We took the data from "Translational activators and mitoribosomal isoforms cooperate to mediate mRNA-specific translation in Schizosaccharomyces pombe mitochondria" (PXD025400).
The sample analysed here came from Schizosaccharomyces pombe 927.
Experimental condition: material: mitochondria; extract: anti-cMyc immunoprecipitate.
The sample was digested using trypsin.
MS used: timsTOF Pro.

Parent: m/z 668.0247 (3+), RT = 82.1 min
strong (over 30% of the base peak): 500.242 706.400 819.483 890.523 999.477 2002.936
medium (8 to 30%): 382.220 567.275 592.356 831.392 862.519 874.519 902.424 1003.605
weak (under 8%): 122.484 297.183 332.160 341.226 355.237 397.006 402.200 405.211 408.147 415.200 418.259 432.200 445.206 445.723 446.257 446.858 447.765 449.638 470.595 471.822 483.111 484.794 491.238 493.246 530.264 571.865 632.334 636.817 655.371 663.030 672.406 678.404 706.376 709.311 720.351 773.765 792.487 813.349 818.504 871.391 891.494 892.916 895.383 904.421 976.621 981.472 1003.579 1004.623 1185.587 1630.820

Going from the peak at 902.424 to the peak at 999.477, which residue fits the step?
The peaks are 97.053 apart, matching proline (P) with residue mass 97.053.

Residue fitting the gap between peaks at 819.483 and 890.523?
The gap amounts to 71.040; the matching residue is alanine (A) at residue mass 71.037.

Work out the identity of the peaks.
y9 999.48
b9 890.52
b8 819.48
b7 706.40
y9^2+ 500.24
y8 902.42
b10 1003.61
y5 567.28
y7 831.39
b4 382.22
b6 592.36
a7 678.40
y9-H2O 981.47
PAY internal 332.16
y9-H2O^2+ 491.24
y4-H2O 402.20

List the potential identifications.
{"RGPAPLNLAIPAYTFEGSK": "99%"}

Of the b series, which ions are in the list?
b4, b6, b7, b8, b9 and b10.

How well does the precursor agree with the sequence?
Against the calculated m/z of 668.0301, the error is -8.0 ppm.